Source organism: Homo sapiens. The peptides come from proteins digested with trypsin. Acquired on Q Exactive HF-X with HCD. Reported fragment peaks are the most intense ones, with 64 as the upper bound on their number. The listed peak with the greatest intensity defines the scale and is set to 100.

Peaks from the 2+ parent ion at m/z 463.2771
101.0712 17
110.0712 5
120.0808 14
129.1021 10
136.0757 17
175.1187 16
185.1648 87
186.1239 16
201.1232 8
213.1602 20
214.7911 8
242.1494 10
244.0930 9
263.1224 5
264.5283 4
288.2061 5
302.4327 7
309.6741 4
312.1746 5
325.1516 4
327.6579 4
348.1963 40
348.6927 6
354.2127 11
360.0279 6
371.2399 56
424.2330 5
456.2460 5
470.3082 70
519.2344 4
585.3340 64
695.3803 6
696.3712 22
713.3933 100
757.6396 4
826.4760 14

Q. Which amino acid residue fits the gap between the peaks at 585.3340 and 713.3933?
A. For a gap of 128.0593, the match is glutamine (Q), with residue mass 128.0586.

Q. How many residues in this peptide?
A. Its length is 8 residues.

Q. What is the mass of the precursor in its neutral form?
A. Multiplying (m/z − 1.00728) by 2 gives a neutral mass of 924.540 Da.

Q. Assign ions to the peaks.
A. 175.1187 [y1], 371.2399 [y3], 470.3082 [y4], 585.3340 [y5], 713.3933 [y6], 826.4760 [y7], 213.1602 [b2], 456.2460 [b4], 354.2127 [y3-NH3], 695.3803 [y6-H2O], 696.3712 [y6-NH3], 348.1963 [y6-H2O²⁺], 185.1648 [a2], 242.1494 [internal-LQ], 244.0930 [internal-QD], 101.0712 [immonium Q]

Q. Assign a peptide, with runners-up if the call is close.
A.
1. VLQDVPVR (secure, 99%)